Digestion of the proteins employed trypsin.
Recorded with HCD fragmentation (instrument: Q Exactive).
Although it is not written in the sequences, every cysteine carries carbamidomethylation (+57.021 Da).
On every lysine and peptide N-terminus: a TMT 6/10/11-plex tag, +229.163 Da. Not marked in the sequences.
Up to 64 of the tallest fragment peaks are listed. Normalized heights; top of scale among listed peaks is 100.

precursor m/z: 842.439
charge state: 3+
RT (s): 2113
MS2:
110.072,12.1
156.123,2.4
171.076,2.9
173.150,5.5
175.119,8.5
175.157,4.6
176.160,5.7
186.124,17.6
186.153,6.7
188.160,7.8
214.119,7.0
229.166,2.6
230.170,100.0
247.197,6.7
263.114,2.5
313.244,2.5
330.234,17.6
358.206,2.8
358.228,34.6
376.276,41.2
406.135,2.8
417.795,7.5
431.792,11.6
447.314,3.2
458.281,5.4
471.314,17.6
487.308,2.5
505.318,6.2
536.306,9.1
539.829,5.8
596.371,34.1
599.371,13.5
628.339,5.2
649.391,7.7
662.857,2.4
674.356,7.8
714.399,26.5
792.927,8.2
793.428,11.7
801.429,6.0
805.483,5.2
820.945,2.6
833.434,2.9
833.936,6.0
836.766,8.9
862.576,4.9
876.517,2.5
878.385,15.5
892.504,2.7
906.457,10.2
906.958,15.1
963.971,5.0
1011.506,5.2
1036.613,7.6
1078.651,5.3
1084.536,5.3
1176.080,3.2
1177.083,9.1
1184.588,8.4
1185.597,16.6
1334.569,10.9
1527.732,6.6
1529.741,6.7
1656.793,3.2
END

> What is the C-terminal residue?
K, that is, lysine.

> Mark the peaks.
ion	m/z
tag ion	230.17
a1	330.23
b1	358.23
y1	376.28
y3^2	431.79
b2	471.31
y2-18	487.31
y2	505.32
y5^2	539.83
y6^2	596.37
b3	599.37
b4	714.40
b5	801.43
parent-17^3	836.77
y3	862.58
y11^2	906.46
y11^2+i	906.96
y12^2	963.97
y5	1078.65
y14^2	1084.54
b9	1334.57

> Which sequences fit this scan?
#1 QLQDSCEEDLSEKEK: 99%

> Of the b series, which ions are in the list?
b1, b2, b3, b4, b5 and b9.

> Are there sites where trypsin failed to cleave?
1 (after K13).